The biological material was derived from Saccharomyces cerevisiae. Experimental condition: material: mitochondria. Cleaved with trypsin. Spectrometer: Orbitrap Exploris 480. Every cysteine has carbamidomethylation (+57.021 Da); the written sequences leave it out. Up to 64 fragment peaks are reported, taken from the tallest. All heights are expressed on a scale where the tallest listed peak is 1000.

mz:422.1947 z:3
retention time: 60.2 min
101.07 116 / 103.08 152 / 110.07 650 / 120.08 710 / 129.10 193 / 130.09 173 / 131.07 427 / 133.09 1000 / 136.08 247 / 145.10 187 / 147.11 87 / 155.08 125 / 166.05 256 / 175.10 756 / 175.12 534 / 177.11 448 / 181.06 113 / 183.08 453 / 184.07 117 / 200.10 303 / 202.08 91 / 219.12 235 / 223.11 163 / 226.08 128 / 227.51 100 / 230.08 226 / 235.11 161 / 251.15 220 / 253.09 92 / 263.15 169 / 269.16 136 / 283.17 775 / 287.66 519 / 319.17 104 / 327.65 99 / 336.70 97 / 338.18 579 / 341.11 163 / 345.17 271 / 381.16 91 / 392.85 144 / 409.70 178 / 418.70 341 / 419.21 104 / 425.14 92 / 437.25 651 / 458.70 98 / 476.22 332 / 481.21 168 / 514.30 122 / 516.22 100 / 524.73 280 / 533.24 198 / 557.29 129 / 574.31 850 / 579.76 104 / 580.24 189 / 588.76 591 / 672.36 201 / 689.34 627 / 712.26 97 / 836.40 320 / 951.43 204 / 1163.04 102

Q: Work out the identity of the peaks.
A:
- 175.12: y1
- 338.18: y2
- 437.25: y3
- 574.31: y4
- 287.66: y4++
- 689.34: y5
- 345.17: y5++
- 836.40: y6
- 418.70: y6++
- 951.43: y7
- 476.22: y7++
- 533.24: y8++
- 200.10: b2
- 557.29: y4-NH3
- 409.70: y6-H2O++
- 524.73: y8-NH3++
- 588.76: y9-NH3++
- 183.08: b2-NH3
- 202.08: internal-ND-CO
- 230.08: internal-ND
- 253.09: internal-DH
- 101.07: immonium Q
- 110.07: immonium H
- 120.08: immonium F
- 136.08: immonium Y

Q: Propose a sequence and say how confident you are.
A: AQNDFDHVYR - 99%

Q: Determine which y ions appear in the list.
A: y1, y2, y3, y4, y5, y6, y7 and y8.

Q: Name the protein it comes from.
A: RNA-binding protein RMD9, mitochondrial (RMD9, P53140), residues 376 to 385.

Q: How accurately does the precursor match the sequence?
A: The calculated m/z comes out at 422.1950, for an error of -0.8 ppm.